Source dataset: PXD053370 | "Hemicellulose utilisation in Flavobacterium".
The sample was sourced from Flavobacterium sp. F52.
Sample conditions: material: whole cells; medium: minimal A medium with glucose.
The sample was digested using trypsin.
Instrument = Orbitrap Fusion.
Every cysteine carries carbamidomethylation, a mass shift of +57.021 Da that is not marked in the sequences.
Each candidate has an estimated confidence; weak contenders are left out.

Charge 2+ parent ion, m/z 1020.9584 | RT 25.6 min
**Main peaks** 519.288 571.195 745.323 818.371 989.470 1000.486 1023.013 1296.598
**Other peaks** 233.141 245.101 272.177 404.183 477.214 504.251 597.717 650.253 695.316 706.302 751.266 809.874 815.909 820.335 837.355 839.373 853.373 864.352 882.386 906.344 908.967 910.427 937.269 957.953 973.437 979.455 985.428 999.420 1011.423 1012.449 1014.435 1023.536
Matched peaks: 745.323 -> y6 | 519.288 -> b5 | 1296.598 -> b12 | 1012.449 -> precursor-NH3^2
Possible peptides:
1. KATFADEEGALYPDNDER (prob. 60%)
2. another sequence or form (prob. 40%)
Precursor neutral mass: 2039.902 Da